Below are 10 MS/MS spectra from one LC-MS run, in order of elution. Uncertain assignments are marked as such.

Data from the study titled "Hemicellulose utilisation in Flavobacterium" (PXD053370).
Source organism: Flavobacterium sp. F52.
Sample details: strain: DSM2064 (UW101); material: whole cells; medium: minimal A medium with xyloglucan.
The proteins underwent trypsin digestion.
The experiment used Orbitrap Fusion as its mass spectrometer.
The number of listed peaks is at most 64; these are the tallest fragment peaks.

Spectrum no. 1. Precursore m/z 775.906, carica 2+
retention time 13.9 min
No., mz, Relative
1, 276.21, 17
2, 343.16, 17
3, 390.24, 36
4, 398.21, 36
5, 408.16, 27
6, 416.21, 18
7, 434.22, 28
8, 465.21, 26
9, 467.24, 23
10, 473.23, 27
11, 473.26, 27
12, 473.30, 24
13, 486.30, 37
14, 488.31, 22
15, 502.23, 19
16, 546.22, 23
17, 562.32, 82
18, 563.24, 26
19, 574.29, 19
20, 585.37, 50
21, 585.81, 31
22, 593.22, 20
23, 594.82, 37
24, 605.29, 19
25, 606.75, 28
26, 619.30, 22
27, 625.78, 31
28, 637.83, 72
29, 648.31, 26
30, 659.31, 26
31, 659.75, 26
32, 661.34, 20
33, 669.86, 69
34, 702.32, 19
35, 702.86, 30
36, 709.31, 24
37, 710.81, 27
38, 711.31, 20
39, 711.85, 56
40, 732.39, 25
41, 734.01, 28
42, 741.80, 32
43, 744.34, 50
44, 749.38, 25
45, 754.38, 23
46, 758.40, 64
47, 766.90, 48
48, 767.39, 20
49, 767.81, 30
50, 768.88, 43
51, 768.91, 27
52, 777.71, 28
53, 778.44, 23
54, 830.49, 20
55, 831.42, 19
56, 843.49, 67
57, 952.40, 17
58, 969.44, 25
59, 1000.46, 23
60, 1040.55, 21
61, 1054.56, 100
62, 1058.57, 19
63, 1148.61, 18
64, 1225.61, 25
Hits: {"YLSEQSPIKDDKK": 0.90}
Modified residues: none; Intensity explained: 17%; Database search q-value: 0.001
Marked peaks: {"y3": 390.24, "y10-NH3^2+": 585.81, "y11^2+": 637.83, "b12^2+": 702.86, "precursor-H2O^2+": 766.90, "precursor-NH3^2+": 767.39, "y7": 843.49, "y9-H2O": 1040.55, "y9": 1058.57}

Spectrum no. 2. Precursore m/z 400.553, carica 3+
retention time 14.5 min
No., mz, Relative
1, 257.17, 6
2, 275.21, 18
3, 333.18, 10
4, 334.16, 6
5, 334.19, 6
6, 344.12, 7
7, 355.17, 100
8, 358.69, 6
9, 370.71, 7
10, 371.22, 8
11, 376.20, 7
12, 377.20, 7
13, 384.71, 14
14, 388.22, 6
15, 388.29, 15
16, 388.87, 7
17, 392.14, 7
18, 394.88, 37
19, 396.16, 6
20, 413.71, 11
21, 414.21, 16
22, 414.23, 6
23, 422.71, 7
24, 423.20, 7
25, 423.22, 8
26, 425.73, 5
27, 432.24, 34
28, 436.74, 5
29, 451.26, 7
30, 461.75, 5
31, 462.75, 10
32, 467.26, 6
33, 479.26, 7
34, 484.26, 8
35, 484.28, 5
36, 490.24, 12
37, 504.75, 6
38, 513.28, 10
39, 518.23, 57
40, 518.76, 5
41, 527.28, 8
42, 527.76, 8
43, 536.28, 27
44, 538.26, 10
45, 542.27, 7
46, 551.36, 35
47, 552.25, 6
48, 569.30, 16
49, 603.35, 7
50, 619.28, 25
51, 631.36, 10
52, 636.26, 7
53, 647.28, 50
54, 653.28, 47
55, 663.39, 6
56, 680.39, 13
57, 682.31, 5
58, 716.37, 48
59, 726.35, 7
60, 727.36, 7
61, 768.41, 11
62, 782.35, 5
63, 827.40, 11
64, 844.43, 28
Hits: {"KNIQFHVGEK": 0.99}
Modified residues: none; Intensity explained: 39%; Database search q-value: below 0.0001
Marked peaks: {"y3": 333.18, "y6^2+": 358.69, "b6-NH3^2+": 376.20, "b6^2+": 384.71, "precursor-NH3^3+": 394.88, "y7-H2O^2+": 413.71, "y7-NH3^2+": 414.21, "y4-H2O": 414.23, "y7^2+": 422.71, "int HVGE": 423.20, "b7-NH3^2+": 425.73, "y4": 432.24, "b8^2+": 462.75, "b4-NH3": 467.26, "y8^2+": 479.26, "b4": 484.28, "b9-NH3^2+": 518.76, "b9^2+": 527.28, "y9-NH3^2+": 527.76, "y9^2+": 536.28, "y5": 569.30, "b5": 631.36, "y6": 716.37, "b6": 768.41, "y7-NH3": 827.40, "y7": 844.43}

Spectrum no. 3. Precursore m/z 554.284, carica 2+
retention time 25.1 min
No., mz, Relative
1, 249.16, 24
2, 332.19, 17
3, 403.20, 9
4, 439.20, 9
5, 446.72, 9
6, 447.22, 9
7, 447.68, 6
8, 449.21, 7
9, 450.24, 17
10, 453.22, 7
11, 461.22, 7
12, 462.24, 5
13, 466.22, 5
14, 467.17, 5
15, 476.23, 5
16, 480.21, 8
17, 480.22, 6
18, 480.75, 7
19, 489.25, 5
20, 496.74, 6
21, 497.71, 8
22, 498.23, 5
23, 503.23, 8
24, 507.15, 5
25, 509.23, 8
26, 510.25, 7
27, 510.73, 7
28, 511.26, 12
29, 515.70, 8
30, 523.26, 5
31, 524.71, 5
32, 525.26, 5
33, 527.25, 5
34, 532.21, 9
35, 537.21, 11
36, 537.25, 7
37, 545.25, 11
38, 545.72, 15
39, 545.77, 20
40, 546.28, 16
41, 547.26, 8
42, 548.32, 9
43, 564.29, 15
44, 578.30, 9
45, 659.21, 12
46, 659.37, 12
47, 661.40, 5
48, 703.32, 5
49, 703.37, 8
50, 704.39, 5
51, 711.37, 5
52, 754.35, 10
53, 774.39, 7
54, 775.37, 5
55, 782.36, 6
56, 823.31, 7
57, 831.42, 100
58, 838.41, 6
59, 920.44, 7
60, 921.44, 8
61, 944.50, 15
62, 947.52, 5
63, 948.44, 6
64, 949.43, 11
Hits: {"YIGDIVDGQK": 0.50, "YLGDIVDGQK": 0.50}
Mass alone cannot separate the I and L versions.
Marked peaks, assuming the first: {"a2": 249.16, "y3": 332.19, "y4": 447.22, "b4": 449.21, "precursor-NH3^2+": 545.77, "y5": 546.28, "y6": 659.37, "y7": 774.39, "y8": 831.42, "y9": 944.50}

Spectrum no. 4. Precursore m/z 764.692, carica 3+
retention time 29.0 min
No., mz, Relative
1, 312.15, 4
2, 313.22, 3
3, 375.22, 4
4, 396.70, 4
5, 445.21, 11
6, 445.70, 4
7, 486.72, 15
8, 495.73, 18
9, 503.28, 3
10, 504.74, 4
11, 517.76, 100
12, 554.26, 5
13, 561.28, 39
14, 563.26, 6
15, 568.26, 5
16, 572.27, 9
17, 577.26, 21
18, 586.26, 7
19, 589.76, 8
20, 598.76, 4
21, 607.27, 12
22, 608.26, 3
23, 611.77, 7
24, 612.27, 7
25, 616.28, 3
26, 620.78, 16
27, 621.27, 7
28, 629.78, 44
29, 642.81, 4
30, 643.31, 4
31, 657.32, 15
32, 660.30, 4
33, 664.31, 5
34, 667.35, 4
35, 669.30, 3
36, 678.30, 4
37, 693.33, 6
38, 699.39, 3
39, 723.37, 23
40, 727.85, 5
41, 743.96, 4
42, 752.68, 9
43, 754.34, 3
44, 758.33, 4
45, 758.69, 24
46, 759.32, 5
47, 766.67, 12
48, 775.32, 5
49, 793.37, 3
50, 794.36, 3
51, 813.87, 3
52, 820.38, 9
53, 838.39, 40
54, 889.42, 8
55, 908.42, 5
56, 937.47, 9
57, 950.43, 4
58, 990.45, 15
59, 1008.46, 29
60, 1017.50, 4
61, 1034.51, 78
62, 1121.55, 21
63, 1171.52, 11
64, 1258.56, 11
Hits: {"KAIDDNYSTYSPVDGYQDLK": 0.99}
Modified residues: none; Intensity explained: 80%; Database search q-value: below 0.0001
Marked peaks: {"int PVD": 312.15, "b3": 313.22, "y3": 375.22, "b8-H2O^2+": 445.21, "b9-H2O^2+": 495.73, "y4": 503.28, "b9^2+": 504.74, "y9^2+": 517.76, "y10^2+": 561.28, "b10-H2O^2+": 577.26, "b10^2+": 586.26, "b11-H2O^2+": 620.78, "b11-NH3^2+": 621.27, "b11^2+": 629.78, "y11^2+": 642.81, "y11^2+ isotope": 643.31, "b6": 657.32, "int PVDGYQ": 660.30, "b12-H2O^2+": 669.30, "b12^2+": 678.30, "y12^2+": 693.33, "y6": 723.37, "b13^2+": 727.85, "precursor-H2O^3+": 758.69, "b15^2+": 813.87, "b7": 820.38, "y7": 838.39, "b8-H2O": 889.42, "y8": 937.47, "b17-H2O^2+": 950.43, "b9-H2O": 990.45, "b9": 1008.46, "y9-NH3": 1017.50, "y9": 1034.51, "y10": 1121.55, "b10": 1171.52, "b11": 1258.56}

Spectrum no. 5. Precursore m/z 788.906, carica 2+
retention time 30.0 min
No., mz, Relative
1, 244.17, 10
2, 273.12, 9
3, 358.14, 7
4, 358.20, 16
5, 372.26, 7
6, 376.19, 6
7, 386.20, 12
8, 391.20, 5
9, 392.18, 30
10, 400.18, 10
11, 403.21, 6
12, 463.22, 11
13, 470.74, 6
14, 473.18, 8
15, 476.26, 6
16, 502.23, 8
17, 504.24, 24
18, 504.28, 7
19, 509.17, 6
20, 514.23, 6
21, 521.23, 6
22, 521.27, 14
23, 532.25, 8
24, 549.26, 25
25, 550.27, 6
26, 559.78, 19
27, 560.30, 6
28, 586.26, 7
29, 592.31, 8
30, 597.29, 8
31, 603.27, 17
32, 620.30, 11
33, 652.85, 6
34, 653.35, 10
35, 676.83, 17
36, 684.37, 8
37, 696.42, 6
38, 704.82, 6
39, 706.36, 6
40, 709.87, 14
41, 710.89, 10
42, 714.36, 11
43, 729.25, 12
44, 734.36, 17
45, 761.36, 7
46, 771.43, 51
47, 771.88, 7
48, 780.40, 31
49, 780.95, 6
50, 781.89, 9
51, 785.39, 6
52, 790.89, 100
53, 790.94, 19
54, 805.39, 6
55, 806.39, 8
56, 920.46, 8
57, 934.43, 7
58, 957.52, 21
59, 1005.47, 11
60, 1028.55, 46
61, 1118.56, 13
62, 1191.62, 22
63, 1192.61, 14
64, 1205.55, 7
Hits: {"TGNLYAWGNDLKPK": 0.99}
Modified residues: none; Intensity explained: 42%; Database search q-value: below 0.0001
Marked peaks: {"y2": 244.17, "b3": 273.12, "y3": 372.26, "b4": 386.20, "int NLY": 391.20, "int GNDL": 400.18, "y8-NH3^2+": 470.74, "int WGND": 473.18, "a5": 521.27, "b5-NH3": 532.25, "b5": 549.26, "a6": 592.31, "b6-NH3": 603.27, "b6": 620.30, "y11^2+": 652.85, "y12^2+": 709.87, "y7": 771.43, "precursor-NH3^2+": 780.40, "b7": 806.39, "y8": 957.52, "y9": 1028.55, "y10": 1191.62, "b11": 1205.55}

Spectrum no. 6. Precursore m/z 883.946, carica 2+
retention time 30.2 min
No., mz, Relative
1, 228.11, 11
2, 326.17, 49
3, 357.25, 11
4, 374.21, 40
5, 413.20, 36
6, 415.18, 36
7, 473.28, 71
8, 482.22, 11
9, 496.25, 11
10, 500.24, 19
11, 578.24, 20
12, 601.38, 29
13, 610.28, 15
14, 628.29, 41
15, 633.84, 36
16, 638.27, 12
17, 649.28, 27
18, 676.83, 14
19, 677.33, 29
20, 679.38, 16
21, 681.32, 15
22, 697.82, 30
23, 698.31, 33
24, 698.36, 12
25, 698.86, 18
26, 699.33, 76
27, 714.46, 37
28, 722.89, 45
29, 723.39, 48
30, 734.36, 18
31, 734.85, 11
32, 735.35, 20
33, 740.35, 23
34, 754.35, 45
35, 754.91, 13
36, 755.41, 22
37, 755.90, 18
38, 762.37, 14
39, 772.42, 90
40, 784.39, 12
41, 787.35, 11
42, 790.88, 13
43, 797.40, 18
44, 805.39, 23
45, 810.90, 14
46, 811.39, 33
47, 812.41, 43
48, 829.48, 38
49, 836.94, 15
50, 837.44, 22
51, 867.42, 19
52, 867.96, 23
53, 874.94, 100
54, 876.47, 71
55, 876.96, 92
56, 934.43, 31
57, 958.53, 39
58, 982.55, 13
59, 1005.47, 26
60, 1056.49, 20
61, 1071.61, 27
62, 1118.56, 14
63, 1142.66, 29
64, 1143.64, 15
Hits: {"EELEHFQMVHNIIK": 0.90}
Modified residues: none; Intensity explained: 19%; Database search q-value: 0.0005
Marked peaks: {"a5": 610.28, "y10^2+": 633.84, "b5": 638.27, "b11^2+": 697.82, "b11^2+ isotope": 698.31, "y11^2+": 698.36, "y11^2+ isotope": 698.86, "b12^2+": 754.35, "y12^2+": 754.91, "y12^2+ isotope": 755.41, "b13^2+": 810.90, "precursor-H2O^2+": 874.94, "y8": 982.55}
Looks chimeric with: ADIDYALAEAHTTYGR, 2+, precursor 883.92. Ions: b4 415.18, y4 496.25, b5 578.24, b6 649.28, y6 734.36, b7 762.37, y7 805.39, y8 934.43, y9 1005.47, y10 1118.56

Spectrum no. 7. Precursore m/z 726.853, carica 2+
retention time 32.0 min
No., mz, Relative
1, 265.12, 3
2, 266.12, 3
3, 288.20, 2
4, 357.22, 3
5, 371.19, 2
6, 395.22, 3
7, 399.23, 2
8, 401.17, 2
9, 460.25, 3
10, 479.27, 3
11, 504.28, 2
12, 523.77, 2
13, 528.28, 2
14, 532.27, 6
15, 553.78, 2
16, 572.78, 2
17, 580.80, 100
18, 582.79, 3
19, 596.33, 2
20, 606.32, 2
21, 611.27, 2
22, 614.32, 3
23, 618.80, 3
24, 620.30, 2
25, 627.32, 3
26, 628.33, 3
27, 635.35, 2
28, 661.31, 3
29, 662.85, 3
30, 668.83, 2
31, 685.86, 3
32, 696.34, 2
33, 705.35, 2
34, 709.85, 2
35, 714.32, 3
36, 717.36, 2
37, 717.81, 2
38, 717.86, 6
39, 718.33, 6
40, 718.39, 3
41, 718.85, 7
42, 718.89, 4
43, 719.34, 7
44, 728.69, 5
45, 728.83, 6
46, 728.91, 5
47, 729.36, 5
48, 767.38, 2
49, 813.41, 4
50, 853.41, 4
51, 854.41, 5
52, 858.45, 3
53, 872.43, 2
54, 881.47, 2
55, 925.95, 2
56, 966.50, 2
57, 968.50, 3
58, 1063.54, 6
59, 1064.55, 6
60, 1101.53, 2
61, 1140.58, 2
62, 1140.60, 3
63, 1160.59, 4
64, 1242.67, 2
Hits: {"YEPPISAYDEIR": 0.99}
Modified residues: none; Intensity explained: 50%; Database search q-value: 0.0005
Marked peaks: {"a2": 265.12, "y2": 288.20, "int PPIS": 395.22, "y3-H2O": 399.23, "y4": 532.27, "y10^2+": 580.80, "precursor-H2O^2+": 717.86, "precursor-NH3^2+": 718.33, "y7": 853.41, "y8": 966.50, "y9": 1063.54, "y9 isotope": 1064.55, "y10": 1160.59}

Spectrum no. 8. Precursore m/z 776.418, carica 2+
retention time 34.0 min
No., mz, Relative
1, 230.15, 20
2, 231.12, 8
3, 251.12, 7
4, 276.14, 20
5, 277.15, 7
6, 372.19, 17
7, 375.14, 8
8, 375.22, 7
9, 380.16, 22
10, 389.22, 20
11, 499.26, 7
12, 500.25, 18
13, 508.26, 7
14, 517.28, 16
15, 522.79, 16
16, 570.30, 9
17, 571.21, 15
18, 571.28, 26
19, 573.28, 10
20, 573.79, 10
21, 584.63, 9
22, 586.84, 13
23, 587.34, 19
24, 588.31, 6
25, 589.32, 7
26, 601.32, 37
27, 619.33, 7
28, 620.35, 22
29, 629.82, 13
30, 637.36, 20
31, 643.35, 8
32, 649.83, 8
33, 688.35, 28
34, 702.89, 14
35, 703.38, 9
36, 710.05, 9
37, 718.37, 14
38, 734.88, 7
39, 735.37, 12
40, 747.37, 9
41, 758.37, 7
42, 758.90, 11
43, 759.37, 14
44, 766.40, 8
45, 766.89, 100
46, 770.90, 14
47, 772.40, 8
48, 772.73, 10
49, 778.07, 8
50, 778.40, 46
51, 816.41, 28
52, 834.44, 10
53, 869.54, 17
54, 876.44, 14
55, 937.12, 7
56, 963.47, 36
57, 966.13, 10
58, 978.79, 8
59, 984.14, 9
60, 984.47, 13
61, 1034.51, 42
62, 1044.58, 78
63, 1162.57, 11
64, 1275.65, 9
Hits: {"FMTKPLVDQGIFR": 0.99}
Modified residues: none; Intensity explained: 23%; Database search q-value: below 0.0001
Marked peaks: {"a2": 251.12, "b3": 380.16, "b4": 508.26, "y9^2+": 522.79, "y10^2+": 586.84, "y10^2+ isotope": 587.34, "y5": 620.35, "y11^2+": 637.36, "y12^2+": 702.89, "y6": 735.37, "y7": 834.44, "y9": 1044.58}
Looks chimeric with: QFLQAFQSPEVEK, 2+, precursor 775.89. Ions: b2 276.14, y3 375.22, b3 389.22, b4 517.28, b5 588.31, y5 601.32, y6 688.35, y7 816.41, y8 963.47, y9 1034.51, y10 1162.57, y11 1275.65

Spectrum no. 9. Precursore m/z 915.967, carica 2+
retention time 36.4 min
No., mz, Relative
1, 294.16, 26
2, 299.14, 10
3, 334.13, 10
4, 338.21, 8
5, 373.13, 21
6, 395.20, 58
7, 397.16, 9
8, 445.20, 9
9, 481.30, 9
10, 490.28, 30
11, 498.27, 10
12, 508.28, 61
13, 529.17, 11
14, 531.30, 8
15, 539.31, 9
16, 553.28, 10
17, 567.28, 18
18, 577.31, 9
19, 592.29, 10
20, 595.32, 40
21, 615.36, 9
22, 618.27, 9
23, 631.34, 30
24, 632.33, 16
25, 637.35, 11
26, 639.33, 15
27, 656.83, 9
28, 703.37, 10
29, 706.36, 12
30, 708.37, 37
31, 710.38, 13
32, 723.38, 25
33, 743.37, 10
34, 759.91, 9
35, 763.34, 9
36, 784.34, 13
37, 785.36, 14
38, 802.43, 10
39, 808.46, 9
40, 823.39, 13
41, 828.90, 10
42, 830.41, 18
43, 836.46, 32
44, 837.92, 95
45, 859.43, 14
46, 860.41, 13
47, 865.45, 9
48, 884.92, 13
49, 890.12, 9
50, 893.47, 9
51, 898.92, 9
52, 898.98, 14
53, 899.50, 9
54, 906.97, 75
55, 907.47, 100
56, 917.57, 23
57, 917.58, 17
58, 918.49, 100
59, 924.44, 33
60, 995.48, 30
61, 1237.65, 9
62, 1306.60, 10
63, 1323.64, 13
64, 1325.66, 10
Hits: {"GVHTLSQLATDAYEVAR": 0.99}
Modified residues: none; Intensity explained: 54%; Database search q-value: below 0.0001
Marked peaks: {"b3": 294.16, "b4": 395.20, "b5-H2O": 490.28, "b5": 508.28, "b11-H2O^2+": 553.28, "b6-H2O": 577.31, "b6": 595.32, "y6": 708.37, "b7": 723.38, "a8": 808.46, "y7": 823.39, "b16^2+": 828.90, "b8": 836.46, "y15^2+": 837.92, "precursor-H2O^2+": 906.97, "precursor-NH3^2+": 907.47, "y8": 924.44, "y9": 995.48, "y12-NH3": 1306.60, "y12": 1323.64}

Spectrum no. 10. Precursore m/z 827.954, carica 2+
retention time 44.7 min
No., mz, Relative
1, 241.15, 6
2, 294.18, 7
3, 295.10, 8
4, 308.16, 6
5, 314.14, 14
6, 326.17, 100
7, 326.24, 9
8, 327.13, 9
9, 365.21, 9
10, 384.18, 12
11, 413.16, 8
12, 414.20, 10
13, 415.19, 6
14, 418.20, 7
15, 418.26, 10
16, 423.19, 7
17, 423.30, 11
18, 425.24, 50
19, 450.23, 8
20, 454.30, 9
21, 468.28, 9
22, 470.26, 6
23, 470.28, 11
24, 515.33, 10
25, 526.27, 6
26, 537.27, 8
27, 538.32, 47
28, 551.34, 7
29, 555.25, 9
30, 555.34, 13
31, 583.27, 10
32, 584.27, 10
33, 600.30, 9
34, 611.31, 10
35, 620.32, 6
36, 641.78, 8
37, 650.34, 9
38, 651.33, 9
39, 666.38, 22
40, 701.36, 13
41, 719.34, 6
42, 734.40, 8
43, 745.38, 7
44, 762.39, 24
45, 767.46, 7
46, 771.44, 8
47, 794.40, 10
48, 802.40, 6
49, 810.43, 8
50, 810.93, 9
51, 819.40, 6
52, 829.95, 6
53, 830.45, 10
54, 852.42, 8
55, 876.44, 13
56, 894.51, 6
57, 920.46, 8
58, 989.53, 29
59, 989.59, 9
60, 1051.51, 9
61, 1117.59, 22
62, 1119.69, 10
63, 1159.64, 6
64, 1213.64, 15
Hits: {"DPIVLQINPEELFK": 0.99}
Modified residues: none; Intensity explained: 47%; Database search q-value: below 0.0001
Marked peaks: {"y2": 294.18, "b3-H2O": 308.16, "b3": 326.17, "int IVL": 326.24, "int PIVL": 423.30, "b4": 425.24, "int IVLQ": 454.30, "b5": 538.32, "b6": 666.38, "y6-NH3": 745.38, "y6": 762.39, "y7": 876.44, "y8": 989.53, "y9": 1117.59, "y10-NH3": 1213.64}